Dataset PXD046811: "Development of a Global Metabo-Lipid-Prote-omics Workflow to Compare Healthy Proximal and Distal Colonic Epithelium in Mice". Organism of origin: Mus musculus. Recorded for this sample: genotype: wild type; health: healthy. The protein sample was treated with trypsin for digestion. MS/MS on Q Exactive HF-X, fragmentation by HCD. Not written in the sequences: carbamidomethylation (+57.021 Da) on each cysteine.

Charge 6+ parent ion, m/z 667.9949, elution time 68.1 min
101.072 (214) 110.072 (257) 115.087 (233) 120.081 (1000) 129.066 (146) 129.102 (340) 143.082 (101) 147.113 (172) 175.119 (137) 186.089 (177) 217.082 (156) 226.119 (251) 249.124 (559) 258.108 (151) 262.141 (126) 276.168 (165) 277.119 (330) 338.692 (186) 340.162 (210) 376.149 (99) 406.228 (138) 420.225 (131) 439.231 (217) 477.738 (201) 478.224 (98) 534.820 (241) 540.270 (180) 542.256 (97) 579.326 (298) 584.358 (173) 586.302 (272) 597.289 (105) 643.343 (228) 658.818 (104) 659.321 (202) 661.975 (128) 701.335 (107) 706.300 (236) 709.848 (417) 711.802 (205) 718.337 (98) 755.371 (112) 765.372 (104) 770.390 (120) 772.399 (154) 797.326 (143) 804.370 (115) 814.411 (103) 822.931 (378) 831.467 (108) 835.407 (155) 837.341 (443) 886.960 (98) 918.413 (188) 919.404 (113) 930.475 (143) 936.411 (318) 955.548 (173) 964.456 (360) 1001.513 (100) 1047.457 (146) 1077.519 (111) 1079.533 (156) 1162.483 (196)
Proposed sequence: FEGQFSINKVPGNFHVSTHSATAQPQNPDMTHTIHK - 60%; alternatively something else - 40%
Fragment matches: 101.07 -> immonium Q, 110.07 -> immonium H, 120.08 -> immonium F, 129.10 -> y1-H2O, 147.11 -> y1, 249.12 -> a2, 277.12 -> b2, 340.16 -> int(PQN), 540.27 -> y9²⁺, 597.29 -> y10²⁺, 1079.53 -> y9